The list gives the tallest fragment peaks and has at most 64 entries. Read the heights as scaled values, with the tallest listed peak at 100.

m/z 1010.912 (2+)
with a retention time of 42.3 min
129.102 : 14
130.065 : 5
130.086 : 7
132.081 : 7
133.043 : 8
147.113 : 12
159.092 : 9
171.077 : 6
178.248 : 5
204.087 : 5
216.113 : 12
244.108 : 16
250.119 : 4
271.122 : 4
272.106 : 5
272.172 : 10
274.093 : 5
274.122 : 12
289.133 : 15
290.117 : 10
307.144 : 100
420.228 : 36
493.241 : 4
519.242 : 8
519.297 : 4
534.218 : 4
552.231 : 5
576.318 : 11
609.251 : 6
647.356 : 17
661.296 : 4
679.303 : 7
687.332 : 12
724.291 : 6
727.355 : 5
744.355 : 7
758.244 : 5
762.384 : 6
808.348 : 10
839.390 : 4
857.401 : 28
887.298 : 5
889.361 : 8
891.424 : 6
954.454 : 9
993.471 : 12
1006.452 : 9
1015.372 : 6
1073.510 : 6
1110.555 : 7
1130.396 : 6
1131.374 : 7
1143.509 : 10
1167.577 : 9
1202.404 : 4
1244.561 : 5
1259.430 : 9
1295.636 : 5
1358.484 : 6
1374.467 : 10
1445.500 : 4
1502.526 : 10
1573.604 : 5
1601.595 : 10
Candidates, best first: {"GWGNSDC[+57.0215]THDEDAGVIC[+57.0215]K": "confident"}
Modifications: carbamidomethylation on C7 and carbamidomethylation on C17; Theoretical neutral mass: 2019.8051 Da; Intensity explained: 62%; Backbone bonds with an ion: 12 of 17; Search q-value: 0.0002; From protein: Lysyl oxidase homolog 3 (LOXL3, P58215); Species: Homo sapiens; Neutral mass: 2019.809 Da; Stretches of unproven order: G1-W2, G3-C7
Marked peaks: 147.113 is y1 | 307.144 is y2 | 420.228 is y3 | 519.297 is y4 | 576.318 is y5 | 647.356 is y6 | 762.384 is y7 | 891.424 is y8 | 1006.452 is y9 | 1143.509 is y10 | 1244.561 is y11 | 889.361 is y16^2+ | 244.108 is b2 | 1015.372 is b9 | 1130.396 is b10 | 1259.430 is b11 | 1374.467 is b12 | 1445.500 is b13 | 1502.526 is b14 | 1601.595 is b15 | 129.102 is y1-18 | 130.086 is y1-17 | 289.133 is y2-18 | 290.117 is y2-17 | 216.113 is a2 | 1573.604 is a15 | 274.122 is internal-IC[+57.0215] | 133.043 is imm(C(cam)) | 159.092 is imm(W)

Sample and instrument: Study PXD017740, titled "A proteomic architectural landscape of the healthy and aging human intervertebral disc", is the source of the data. Origin (species): Homo sapiens. Enzyme used for proteolysis: trypsin. Instrument: Orbitrap Fusion Lumos (fragmentation by HCD).